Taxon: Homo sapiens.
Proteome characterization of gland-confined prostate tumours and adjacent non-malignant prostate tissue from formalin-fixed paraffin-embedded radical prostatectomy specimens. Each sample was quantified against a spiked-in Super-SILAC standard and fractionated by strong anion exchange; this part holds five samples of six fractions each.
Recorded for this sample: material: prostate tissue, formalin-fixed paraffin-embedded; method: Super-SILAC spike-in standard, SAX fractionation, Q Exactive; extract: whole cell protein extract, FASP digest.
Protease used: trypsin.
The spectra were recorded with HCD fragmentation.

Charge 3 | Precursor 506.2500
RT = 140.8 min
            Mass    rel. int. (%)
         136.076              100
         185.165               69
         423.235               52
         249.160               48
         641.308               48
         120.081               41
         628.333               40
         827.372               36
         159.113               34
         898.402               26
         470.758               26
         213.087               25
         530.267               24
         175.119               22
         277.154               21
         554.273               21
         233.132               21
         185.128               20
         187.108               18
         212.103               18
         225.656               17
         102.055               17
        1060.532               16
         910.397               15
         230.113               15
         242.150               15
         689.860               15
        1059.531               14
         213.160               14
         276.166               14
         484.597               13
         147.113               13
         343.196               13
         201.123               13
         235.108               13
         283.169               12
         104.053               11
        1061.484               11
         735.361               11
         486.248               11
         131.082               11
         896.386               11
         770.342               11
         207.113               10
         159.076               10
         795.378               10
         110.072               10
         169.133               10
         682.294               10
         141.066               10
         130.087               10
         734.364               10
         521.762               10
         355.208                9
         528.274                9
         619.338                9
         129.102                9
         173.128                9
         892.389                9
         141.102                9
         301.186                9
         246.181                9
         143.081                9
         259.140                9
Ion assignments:
y1 175.119
y2 276.166
y3 423.235
y4 554.273
y5 641.308
y6 770.342
y7 827.372
y8 898.402
y9 1061.484
b2 159.076
b3 230.113
b4 343.196
b6 619.338
y2-17 259.140
b2-18 141.066
b3-18 212.103
a2 131.082
int. AL 185.128
int. YA-28 207.113
int. YA 235.108
int. LY-28 249.160
int. LY 277.154
immonium E 102.055
immonium M 104.053
immonium F 120.081
immonium Y 136.076
Rank 1: ASALLYAGESMFTR - 90%
PTMs: none; Chemical formula: C67H105N17O21S; Precursor error: -7.2 ppm; Explained intensity: 51%; Precursor neutral mass: 1515.728 Da